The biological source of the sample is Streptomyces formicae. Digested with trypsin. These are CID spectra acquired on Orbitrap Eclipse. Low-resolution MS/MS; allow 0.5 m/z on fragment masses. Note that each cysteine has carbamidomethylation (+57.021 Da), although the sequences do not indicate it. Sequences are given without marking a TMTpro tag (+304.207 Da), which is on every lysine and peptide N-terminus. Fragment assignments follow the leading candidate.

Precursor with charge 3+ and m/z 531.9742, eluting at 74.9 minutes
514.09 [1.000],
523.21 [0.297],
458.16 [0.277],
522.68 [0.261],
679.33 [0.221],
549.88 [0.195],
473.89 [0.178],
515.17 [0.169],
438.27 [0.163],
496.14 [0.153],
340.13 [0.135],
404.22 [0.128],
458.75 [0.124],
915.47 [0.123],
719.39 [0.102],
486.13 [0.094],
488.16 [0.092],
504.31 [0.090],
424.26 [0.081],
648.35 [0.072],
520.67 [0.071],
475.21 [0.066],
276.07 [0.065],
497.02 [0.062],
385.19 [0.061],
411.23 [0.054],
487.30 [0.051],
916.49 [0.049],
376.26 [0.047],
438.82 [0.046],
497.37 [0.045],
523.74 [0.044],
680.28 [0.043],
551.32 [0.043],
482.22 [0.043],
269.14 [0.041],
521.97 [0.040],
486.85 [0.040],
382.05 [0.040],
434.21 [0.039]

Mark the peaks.
y5 648.35; y6 +A 719.39; y8 +PV 915.47; y8(2+) 458.16; y9(2+) +Q 522.68; b1 +V 404.22; b2 +F 551.32; b3 +Q 679.33; b5(2+) +PV 438.27; b6(2+) +A 473.89; y9-NH3(2+) 514.09; a1 376.26; b3 isotope 680.28; y8 isotope 916.49

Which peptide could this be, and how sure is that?
1) VFQPVANPYVR (99%)